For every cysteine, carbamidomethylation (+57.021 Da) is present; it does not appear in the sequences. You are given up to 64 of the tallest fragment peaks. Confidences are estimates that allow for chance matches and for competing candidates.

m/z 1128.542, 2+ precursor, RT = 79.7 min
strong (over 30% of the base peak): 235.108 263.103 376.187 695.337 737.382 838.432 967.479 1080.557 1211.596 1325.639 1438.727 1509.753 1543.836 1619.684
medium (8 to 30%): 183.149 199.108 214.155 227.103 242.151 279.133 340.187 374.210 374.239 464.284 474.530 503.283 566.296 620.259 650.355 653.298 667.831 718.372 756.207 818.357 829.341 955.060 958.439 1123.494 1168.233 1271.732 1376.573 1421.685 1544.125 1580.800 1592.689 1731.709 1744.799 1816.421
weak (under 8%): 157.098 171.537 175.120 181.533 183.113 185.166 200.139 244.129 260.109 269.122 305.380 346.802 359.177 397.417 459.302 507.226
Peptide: VGSSTDEAALNMIETSFENLK
Est. probability: 0.99
Could also be: n/a
Mods: none; Chemical formula: C95H154N24O37S; Theoretical neutral mass: 2255.0627 Da; Bond coverage: 14 of 20; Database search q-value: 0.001; Source protein: 4-phosphoerythronate dehydrogenase (pdxB, A0A0B7GX89); Neutral mass: 2255.069 Da; Specificity: one end was not made by the enzyme
Fragment ions: 157.098 b2, 235.108 internal SF, 244.129 b3, 359.177 internal LNM, 374.239 y3, 503.283 y4, 650.355 y5, 737.382 y6, 818.357 b9, 838.432 y7, 967.479 y8, 1080.557 y9, 1211.596 y10, 1325.639 y11, 1421.685 y12-NH3, 1438.727 y12, 1509.753 y13, 1580.800 y14

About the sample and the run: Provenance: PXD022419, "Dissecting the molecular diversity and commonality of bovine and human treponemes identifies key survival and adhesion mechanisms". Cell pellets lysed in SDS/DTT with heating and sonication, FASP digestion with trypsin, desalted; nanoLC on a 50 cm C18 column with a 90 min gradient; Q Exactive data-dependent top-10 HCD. Digestion protease: trypsin. The data come from Q Exactive.